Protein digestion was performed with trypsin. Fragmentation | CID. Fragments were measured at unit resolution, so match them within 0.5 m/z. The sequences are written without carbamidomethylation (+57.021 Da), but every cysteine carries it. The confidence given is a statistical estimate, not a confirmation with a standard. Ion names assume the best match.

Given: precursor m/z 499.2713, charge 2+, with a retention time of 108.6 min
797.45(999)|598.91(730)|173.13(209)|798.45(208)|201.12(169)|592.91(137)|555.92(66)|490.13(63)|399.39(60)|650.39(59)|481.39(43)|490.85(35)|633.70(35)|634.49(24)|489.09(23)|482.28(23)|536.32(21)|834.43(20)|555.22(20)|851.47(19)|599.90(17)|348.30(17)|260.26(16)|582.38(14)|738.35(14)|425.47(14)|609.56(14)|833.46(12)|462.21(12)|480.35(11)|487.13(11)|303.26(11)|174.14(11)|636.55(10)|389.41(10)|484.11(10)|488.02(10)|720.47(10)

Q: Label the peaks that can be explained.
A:
260.26 → y2
536.32 → y4
650.39 → y5
797.45 → y6
399.39 → y6^2+
201.12 → b2
738.35 → b6
851.47 → b7
834.43 → b7-NH3
173.13 → a2
798.45 → y6 isotope

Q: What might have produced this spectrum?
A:
* SIFNFEIK (very strong)

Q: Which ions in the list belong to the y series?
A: y2, y4, y5 and y6.